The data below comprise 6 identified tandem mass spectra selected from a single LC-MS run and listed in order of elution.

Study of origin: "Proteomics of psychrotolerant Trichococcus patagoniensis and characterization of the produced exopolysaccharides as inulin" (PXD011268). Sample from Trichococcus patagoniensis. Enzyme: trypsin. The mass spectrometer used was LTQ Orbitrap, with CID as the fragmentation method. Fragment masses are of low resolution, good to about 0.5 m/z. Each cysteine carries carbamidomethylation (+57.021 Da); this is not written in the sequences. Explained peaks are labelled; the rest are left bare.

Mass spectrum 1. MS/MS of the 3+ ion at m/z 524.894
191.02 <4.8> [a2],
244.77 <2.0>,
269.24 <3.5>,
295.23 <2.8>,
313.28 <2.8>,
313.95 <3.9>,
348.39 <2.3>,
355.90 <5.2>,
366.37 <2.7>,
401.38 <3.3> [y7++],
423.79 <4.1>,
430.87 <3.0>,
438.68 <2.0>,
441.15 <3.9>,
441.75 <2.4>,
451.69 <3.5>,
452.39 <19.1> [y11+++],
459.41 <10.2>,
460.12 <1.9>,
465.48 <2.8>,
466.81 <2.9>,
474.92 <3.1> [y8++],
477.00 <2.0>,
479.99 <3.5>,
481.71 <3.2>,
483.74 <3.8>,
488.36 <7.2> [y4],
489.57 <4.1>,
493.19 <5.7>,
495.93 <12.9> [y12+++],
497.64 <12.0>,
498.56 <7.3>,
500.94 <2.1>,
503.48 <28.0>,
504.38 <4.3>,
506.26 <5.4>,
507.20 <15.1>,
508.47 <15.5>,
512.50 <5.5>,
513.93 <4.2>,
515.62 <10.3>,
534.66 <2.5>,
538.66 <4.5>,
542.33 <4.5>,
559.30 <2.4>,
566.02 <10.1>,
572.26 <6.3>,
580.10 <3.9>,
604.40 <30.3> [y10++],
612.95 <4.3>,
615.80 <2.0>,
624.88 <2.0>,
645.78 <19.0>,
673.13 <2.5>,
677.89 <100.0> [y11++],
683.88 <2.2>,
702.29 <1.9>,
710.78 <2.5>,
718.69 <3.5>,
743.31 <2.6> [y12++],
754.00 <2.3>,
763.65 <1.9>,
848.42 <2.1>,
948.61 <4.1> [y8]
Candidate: SMM[Oxidation]MQM[Oxidation]GQKPSER
Confidence in the match: good
Runners-up: none

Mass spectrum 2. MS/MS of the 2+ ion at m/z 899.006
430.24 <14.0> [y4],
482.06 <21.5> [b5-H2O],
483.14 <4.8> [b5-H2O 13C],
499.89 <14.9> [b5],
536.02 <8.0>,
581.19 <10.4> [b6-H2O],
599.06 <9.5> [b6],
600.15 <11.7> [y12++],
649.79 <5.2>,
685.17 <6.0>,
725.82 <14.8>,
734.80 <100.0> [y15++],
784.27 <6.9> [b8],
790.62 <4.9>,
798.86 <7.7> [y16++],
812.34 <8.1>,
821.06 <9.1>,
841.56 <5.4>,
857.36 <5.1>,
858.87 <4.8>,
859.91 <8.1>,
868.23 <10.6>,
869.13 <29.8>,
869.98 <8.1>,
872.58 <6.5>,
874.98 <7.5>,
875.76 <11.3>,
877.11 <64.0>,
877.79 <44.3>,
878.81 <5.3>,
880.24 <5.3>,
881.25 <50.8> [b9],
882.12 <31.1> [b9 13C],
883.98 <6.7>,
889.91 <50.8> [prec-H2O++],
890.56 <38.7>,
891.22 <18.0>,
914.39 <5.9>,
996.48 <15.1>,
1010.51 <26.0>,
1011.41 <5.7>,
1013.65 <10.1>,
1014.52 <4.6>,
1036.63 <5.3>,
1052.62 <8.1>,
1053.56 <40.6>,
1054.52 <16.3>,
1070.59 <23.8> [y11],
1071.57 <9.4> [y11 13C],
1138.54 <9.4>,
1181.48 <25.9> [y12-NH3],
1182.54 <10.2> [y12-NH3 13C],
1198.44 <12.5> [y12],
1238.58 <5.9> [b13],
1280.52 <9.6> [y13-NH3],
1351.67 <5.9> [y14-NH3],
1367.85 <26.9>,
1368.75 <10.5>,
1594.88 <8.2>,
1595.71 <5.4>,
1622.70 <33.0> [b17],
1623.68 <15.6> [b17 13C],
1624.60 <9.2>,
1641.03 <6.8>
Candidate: TVEVAVKGPGSGREAAIR
Confidence in the match: firm
Runners-up: none

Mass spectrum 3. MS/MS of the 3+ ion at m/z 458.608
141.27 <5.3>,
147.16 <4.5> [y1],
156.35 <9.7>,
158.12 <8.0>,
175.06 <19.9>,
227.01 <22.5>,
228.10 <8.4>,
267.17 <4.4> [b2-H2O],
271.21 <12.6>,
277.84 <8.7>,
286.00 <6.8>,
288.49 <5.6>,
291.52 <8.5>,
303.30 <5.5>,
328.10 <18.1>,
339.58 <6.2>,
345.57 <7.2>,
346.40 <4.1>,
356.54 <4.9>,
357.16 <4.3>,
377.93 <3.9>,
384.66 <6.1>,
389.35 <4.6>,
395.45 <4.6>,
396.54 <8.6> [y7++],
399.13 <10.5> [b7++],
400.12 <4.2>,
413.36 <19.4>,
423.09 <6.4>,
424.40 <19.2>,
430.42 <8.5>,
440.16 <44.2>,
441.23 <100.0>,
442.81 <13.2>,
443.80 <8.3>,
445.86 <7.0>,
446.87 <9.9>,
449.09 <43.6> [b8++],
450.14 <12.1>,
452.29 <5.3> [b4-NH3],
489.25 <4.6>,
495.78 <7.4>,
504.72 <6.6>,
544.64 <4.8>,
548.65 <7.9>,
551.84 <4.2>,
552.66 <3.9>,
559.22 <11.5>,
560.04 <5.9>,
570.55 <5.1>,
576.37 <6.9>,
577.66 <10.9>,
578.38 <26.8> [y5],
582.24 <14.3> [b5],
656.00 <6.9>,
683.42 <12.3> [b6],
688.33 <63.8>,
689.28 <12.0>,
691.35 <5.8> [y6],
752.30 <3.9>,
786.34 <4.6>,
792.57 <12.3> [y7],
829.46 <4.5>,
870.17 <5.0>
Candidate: RKAIITLTENSK
Confidence in the match: firm
Runners-up: none

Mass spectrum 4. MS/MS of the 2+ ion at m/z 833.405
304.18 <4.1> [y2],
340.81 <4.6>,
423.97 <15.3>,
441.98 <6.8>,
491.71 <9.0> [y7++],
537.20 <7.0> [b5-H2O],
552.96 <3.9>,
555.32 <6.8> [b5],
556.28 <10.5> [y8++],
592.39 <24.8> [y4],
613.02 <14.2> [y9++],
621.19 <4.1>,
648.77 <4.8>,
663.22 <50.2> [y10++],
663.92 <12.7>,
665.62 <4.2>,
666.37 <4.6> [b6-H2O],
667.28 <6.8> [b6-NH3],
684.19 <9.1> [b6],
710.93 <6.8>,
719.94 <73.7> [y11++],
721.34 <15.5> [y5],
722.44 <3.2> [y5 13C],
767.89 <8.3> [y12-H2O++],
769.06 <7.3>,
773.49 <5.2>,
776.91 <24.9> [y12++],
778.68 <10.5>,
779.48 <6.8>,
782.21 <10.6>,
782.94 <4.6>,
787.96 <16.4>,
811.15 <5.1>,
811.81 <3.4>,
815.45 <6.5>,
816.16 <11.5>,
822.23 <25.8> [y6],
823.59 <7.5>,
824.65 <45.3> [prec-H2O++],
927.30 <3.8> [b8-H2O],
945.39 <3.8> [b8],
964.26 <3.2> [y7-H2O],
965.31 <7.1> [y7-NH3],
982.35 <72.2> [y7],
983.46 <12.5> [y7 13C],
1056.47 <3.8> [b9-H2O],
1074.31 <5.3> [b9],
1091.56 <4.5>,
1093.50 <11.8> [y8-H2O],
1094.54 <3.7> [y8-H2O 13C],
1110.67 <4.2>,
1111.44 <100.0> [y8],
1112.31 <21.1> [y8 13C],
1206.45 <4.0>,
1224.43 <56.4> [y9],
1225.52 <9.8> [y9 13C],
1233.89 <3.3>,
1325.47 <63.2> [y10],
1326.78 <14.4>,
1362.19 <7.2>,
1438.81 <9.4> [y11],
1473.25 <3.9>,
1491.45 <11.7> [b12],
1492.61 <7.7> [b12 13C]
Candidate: LNITLECTECKER
Confidence in the match: firm
Runners-up: none

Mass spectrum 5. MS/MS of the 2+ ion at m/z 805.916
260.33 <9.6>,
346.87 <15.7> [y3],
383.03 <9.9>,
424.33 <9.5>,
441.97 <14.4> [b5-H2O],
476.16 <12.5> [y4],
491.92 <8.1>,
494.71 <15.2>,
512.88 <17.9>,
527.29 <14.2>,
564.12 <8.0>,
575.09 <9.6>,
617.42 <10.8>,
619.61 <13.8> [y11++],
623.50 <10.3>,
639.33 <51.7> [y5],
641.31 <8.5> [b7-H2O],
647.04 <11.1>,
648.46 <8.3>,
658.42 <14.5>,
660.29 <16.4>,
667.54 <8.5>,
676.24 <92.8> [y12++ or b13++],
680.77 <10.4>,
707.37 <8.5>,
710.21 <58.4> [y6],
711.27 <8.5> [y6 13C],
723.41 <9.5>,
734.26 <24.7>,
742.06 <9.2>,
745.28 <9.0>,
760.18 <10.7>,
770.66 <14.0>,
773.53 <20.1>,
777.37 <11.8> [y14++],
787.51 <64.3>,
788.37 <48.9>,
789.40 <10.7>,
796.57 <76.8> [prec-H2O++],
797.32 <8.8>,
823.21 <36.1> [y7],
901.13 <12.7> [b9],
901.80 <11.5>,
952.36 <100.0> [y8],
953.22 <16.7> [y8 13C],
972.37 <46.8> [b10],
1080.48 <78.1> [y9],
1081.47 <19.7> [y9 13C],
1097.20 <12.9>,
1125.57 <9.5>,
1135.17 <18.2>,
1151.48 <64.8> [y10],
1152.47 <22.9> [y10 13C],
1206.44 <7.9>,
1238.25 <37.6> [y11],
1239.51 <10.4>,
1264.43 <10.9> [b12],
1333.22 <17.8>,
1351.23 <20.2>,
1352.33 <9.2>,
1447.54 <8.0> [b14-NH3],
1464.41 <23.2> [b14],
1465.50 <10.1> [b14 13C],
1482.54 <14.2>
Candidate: GSDLSAKEIAYESLK
Confidence in the match: firm
Runners-up: none

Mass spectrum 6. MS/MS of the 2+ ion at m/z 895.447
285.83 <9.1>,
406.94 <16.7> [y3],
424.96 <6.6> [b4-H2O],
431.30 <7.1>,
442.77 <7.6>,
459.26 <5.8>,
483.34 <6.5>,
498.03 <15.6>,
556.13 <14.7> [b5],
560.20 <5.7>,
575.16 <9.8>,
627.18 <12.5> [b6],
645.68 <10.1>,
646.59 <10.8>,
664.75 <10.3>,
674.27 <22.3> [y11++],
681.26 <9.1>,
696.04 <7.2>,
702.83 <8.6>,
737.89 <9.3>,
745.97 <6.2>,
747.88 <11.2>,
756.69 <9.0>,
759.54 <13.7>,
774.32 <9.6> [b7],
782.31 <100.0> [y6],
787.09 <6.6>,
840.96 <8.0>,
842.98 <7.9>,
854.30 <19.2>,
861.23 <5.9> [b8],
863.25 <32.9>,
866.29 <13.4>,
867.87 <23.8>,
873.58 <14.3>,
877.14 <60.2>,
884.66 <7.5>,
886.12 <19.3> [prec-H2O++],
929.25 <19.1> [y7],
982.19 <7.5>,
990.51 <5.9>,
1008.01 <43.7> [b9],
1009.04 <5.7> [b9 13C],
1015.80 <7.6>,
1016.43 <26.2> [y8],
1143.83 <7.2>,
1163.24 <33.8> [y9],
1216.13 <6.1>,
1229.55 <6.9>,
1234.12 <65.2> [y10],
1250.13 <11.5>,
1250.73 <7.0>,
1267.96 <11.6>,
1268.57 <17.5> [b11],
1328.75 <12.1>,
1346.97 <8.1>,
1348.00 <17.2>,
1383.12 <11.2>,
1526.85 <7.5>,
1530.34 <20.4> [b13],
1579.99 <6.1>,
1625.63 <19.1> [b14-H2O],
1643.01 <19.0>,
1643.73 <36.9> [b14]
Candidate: ISEILAM[Oxidation]SM[Oxidation]PYDFIK
Confidence in the match: firm
Runners-up: none